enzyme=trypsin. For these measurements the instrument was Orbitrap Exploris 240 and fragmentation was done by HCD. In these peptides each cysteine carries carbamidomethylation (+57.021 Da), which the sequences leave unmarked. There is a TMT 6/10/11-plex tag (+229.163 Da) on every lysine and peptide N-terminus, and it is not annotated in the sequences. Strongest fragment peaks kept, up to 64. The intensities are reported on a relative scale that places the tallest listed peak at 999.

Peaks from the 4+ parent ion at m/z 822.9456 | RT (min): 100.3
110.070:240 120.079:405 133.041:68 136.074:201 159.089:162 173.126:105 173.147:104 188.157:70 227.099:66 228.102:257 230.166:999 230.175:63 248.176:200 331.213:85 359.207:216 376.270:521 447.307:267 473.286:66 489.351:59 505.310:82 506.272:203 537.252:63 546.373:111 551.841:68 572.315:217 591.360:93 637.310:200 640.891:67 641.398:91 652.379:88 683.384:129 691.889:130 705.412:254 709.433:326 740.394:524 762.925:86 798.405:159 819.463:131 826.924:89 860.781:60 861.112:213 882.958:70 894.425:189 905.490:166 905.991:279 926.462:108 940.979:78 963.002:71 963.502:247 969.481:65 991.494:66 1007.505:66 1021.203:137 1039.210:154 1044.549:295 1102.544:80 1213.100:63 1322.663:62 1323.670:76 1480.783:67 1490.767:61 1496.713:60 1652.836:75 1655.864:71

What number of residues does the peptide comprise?
The peptide is 20 residues long.

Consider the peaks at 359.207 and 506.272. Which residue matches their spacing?
The two peaks differ by 147.065; this matches phenylalanine (F), residue mass 147.068.

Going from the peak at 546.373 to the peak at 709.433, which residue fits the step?
Taking the difference yields 163.060, in agreement with tyrosine (Y), residue mass 163.063.

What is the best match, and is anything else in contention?
EFMWALKN(deam)GDLDEVKDYVAK (confident, 99%)

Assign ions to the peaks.
376.270: y1, 447.307: y2, 546.373: y3, 709.433: y4, 591.360: y6^2+, 640.891: y7^2+, 705.412: y8^2+, 762.925: y9^2+, 819.463: y10^2+, 905.490: y12^2+, 963.002: y13^2+, 359.207: b1, 506.272: b2, 637.310: b3, 894.425: b5, 1007.505: b6, 740.394: b8^2+, 882.958: b11^2+, 860.781: b16^3+, 331.213: a1, 473.286: internal KN(deam), 120.079: imm. F, 136.074: imm. Y, 159.089: imm. W, 230.166: whole tag, 641.398: y7^2+ isotope, 905.991: y12^2+ isotope

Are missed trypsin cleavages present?
It contains 2, located after K7 and K15.

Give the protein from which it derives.
Myotrophin (Mtpn, P62774), residues 5 to 24.

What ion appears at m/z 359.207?
The peak at m/z 359.207 belongs to b1, i.e. the first residue (E), charge 1+.

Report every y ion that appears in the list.
y1, y2, y3, y4, y6, y7, y8, y9, y10, y12 and y13.